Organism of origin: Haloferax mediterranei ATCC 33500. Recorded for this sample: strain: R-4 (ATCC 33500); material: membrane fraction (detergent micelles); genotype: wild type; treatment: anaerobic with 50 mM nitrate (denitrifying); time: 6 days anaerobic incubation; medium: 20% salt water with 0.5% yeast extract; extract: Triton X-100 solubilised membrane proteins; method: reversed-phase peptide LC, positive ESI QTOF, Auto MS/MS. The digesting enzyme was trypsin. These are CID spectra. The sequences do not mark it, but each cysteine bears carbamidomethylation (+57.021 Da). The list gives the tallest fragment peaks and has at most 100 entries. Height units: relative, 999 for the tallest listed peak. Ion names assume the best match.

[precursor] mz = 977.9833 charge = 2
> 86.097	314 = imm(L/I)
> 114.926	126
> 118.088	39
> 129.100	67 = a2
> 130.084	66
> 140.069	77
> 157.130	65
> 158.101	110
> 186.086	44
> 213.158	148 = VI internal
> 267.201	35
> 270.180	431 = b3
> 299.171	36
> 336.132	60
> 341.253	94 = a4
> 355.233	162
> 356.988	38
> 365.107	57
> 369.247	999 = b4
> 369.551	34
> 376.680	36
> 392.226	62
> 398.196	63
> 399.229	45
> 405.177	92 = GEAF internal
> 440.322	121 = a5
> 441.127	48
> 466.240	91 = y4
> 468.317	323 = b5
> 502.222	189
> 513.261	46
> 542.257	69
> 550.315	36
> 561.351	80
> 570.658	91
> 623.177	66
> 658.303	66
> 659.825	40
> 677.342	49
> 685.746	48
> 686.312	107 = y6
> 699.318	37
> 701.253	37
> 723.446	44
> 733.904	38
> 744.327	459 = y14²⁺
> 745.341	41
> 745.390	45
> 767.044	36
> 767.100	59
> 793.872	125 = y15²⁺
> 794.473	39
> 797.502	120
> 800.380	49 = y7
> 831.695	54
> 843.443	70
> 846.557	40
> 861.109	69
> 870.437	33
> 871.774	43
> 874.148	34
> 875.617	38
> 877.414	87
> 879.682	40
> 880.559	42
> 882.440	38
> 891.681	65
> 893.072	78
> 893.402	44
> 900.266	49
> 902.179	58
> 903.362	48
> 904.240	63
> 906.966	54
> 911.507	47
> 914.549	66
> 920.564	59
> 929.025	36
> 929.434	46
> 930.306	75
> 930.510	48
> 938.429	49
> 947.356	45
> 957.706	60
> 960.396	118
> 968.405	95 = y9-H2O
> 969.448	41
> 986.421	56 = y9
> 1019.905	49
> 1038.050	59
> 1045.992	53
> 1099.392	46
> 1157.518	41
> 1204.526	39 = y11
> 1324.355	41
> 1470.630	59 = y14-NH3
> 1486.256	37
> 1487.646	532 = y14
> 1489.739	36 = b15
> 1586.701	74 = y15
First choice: GVIVVPGEAFGENGYGYAR [fairly high]
Theoretical neutral mass: 1953.9585 Da
Cleavages seen: 8 of 18
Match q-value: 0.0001
Protein: Aminotransferase (avtA, I3R555)
Residues: 330-348